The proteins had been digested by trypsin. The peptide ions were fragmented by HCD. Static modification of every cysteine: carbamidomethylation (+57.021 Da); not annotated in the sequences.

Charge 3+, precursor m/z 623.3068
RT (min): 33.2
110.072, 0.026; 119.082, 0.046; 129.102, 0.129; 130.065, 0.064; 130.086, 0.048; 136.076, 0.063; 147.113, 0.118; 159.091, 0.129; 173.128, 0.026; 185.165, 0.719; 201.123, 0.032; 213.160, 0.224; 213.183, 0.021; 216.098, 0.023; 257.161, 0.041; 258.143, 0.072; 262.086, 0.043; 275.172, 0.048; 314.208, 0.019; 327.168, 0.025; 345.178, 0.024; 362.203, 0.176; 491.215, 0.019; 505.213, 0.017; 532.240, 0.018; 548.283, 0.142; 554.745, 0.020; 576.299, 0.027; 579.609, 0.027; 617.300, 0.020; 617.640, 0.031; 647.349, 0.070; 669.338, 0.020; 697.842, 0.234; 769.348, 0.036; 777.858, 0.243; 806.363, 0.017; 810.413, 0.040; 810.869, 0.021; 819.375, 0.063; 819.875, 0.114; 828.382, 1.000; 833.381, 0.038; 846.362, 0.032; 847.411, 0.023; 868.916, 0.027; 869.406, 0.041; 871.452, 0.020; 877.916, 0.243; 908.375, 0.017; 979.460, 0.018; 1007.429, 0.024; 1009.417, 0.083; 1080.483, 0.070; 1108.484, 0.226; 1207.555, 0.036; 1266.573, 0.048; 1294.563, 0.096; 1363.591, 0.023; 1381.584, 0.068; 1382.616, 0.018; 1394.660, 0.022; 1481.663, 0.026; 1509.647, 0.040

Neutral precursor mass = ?
The neutral mass is 1866.899 Da, from (m/z − 1.00728) × 3.

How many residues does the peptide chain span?
A total of 16 residues.

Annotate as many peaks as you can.
y14²⁺ = 828.382 | a2 = 185.165 | y13²⁺ = 777.858 | y15²⁺ = 877.916 | y12²⁺ = 697.842 | b2 = 213.160 | y3 = 362.203 | y4 = 548.283 | immonium W = 159.091 | y1-H2O = 129.102 | y1 = 147.113 | y14-NH3²⁺ = 819.875 | y2-NH3 = 258.143 | y5 = 647.349 | immonium Y = 136.076 | y14-H2O²⁺ = 819.375 | y2 = 275.172 | y1-NH3 = 130.086 | internal TC = 262.086 | y15-NH3²⁺ = 869.406 | y2-H2O = 257.161 | y6 = 810.413 | y13-NH3²⁺ = 769.348 | internal VT = 201.123 | p-NH3³⁺ = 617.640 | y15-H2O²⁺ = 868.916 | y9²⁺ = 576.299 | internal VT-CO = 173.128 | y3-NH3 = 345.178 | internal SQ = 216.098 | y11²⁺ = 669.338 | p-H2O³⁺ = 617.300 | b3 = 314.208

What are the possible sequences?
IVTCGADRNAYVWSQK, 0.99

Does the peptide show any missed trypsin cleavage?
1, C-terminal to R8.

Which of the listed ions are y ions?
y1, y2, y3, y4, y5, y6, y9, y11, y12, y13, y14 and y15.

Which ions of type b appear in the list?
b2 and b3.